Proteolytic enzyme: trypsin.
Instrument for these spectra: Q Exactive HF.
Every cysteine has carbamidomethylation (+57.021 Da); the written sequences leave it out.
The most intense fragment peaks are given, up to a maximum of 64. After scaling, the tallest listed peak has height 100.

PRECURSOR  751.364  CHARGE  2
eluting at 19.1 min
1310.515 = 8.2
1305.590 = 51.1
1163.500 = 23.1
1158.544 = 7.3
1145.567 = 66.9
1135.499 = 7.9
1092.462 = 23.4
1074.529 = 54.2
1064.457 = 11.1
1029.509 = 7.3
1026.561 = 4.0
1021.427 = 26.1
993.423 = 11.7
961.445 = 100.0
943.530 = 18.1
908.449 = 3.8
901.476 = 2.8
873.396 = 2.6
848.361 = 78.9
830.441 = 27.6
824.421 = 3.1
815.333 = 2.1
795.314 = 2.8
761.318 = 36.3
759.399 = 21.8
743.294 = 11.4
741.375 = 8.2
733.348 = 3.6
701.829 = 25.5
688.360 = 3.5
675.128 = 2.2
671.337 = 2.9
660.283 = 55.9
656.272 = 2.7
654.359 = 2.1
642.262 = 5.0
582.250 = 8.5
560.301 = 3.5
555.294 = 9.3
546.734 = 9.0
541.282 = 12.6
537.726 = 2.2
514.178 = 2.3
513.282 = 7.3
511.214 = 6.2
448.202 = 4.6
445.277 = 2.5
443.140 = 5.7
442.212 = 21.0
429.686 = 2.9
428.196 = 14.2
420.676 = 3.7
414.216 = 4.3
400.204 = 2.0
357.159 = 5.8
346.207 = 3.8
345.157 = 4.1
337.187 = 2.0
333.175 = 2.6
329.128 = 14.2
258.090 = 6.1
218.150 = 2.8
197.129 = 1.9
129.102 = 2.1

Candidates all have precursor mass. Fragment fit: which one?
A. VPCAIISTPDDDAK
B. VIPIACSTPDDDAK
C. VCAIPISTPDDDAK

Best fit: A
Series b and y, matched ions: 15 for A, 8 for B and 10 for C.

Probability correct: 99%
Fragment annotation: [(129.102, "y1-H2O"), (197.129, "b2"), (218.150, "y2"), (258.090, "int PC"), (329.128, "int PCA"), (333.175, "y3"), (345.157, "int CAI"), (357.159, "b3"), (400.204, "a4"), (428.196, "b4"), (442.212, "int PCAI"), (443.140, "int PDDD"), (448.202, "y4"), (513.282, "a5"), (514.178, "int PDDDA"), (541.282, "b5"), (555.294, "int PCAII"), (642.262, "y6-H2O"), (654.359, "b6"), (660.283, "y6"), (701.829, "y13++"), (824.421, "b8-H2O"), (848.361, "y8"), (961.445, "y9"), (1074.529, "y10"), (1145.567, "y11"), (1305.590, "y12")]